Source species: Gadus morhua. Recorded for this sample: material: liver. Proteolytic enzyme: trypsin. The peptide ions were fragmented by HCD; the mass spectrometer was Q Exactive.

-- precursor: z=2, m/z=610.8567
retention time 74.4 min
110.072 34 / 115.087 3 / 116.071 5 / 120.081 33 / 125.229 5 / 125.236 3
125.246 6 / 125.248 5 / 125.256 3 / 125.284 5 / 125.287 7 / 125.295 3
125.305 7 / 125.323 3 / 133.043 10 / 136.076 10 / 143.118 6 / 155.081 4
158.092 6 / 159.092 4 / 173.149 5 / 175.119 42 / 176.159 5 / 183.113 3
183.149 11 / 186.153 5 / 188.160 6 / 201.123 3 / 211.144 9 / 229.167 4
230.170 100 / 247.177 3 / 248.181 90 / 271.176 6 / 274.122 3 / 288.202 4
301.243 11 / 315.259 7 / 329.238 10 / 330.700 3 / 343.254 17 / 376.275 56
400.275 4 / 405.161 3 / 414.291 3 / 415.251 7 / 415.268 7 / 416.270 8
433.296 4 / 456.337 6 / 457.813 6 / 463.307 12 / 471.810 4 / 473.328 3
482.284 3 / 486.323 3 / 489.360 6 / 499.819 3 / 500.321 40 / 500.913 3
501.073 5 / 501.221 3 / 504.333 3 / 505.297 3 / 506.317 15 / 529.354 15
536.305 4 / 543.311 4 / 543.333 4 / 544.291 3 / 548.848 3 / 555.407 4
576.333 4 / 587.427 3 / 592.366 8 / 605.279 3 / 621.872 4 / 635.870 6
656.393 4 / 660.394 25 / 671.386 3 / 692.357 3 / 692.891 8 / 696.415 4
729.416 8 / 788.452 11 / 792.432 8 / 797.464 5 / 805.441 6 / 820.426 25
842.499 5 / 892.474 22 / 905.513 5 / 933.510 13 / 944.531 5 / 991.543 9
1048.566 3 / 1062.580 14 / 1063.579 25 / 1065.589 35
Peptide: (tmt)-VSIMC(cam)LIR - very strong, 99%
PTMs: a TMT 6/10/11-plex tag on the N-terminus and carbamidomethylation on C5; Monoisotopic mass: 1219.6984 Da; Error: +0.4 ppm; Share of listed intensity explained: 31%; Bonds covered: 7 of 7; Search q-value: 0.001; Source protein: RIG-I C-terminal domain-containing protein 1 (D7R9X0); Protein positions: 51-58; Organism: Gadus morhua; Order not fixed by the main ion series: none
Matched peaks: 175.119 -> y1, 288.202 -> y2, 692.357 -> y5, 805.441 -> y6, 892.474 -> y7, 329.238 -> b1, 416.270 -> b2, 529.354 -> b3, 660.394 -> b4, 820.426 -> b5, 933.510 -> b6, 158.092 -> y1-NH3, 271.176 -> y2-NH3, 544.291 -> y4-NH3, 301.243 -> a1, 792.432 -> a5, 905.513 -> a6, 133.043 -> imm. C(cam), 230.170 -> intact tag